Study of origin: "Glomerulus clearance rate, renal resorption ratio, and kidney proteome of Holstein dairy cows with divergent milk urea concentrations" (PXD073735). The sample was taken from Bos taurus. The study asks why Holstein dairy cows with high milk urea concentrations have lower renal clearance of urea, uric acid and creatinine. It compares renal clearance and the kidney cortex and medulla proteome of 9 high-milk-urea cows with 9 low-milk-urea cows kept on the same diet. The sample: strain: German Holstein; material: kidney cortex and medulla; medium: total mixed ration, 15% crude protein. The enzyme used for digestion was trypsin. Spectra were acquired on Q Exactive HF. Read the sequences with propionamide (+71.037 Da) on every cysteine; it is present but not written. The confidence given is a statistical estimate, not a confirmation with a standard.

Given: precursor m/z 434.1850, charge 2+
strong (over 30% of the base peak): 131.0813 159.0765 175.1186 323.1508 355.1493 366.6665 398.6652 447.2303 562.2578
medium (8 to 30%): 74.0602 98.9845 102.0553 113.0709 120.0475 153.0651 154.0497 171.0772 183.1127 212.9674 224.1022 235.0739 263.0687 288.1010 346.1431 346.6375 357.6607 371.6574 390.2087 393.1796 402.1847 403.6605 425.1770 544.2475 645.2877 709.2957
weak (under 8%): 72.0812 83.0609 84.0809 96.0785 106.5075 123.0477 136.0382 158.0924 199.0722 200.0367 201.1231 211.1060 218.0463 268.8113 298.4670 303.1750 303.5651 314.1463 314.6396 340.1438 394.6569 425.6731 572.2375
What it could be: {"ASM(ox)DGSQR": "99%"}
Mods: oxidation on M3
Cleavages seen: 7 of 7
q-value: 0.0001
Organism: Bos taurus
Measured neutral mass: 866.355 Da
Residues whose order the peaks leave open: none
Ion assignments: 131.08 -> a2, 158.09 -> y1-NH3, 159.08 -> b2, 175.12 -> y1, 235.07 -> internal SM(ox), 263.07 -> internal M(ox)D, 288.10 -> b3-H2O, 303.18 -> y2, 323.15 -> y6-CH4SO²⁺, 346.14 -> y6-H2O²⁺, 346.64 -> y6-NH3²⁺, 355.15 -> y6²⁺, 366.67 -> y7-CH4SO²⁺, 390.21 -> y3, 398.67 -> y7²⁺, 402.18 -> p-CH4SO²⁺, 425.18 -> p-H2O²⁺, 425.67 -> p-NH3²⁺, 447.23 -> y4, 544.25 -> y5-H2O, 562.26 -> y5, 709.30 -> y6